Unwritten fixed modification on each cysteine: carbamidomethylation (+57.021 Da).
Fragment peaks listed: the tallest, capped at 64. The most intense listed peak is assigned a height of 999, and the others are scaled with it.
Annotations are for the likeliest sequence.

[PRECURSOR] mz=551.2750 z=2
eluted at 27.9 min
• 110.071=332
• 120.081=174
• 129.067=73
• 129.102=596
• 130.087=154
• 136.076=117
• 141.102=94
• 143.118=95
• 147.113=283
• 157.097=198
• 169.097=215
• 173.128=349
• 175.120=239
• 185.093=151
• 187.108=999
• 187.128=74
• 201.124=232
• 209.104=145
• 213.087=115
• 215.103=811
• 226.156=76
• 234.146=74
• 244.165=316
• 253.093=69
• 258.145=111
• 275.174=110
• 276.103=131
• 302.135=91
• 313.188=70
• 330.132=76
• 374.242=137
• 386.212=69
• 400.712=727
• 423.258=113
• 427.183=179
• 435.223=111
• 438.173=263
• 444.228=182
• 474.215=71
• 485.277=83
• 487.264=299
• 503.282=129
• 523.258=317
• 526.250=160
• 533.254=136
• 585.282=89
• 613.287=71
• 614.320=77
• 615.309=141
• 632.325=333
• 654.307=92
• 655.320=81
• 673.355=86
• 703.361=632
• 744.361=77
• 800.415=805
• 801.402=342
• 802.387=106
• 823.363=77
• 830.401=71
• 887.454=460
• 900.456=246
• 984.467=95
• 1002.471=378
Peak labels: y1 +K = 147.113, y2 +Q = 275.174, y3 +V = 374.242, y4 +E = 503.282, y5 +E = 632.325, y6 +A = 703.361, y7 +P = 800.415, y7^2 = 400.712, y8 +S = 887.454, y8^2 = 444.228, y9 +D = 1002.471, b2 +VD = 215.103, b3 +S = 302.135, y1-H2O = 129.102, y1-NH3 = 130.087, y2-NH3 = 258.145, y4-H2O = 485.277, y5-H2O = 614.320, y8-H2O^2 = 435.223, y9-H2O = 984.467, a2 = 187.108, int. PA-CO = 141.102, int. SP-CO = 157.097, int. PA = 169.097, int. SP = 185.093, int. AEE = 330.132, int. PAEE = 427.183, int. PAEEV = 526.250, int. PAEEVQ = 654.307
Peptide: VDSPAEEVQK - 99%
Molecular formula: C46H76N12O19
Monoisotopic mass: 1100.5350 Da
Precursor error: +0.4 ppm
Matched intensity: 61%
Protein match: NADH dehydrogenase [ubiquinone] 1 alpha subcomplex subunit 10, mitochondrial (ndufa10, Q6PBM0)
Organism: Danio rerio
Measured neutral mass: 1100.535 Da
Order not fixed by the main ion series: none

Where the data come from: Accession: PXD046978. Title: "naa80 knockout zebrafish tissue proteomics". This one is from Danio rerio. Sample conditions: material: gut; genotype: wild type. enzyme=trypsin. The mass spectrometer used was Orbitrap Exploris 480, with HCD as the fragmentation method.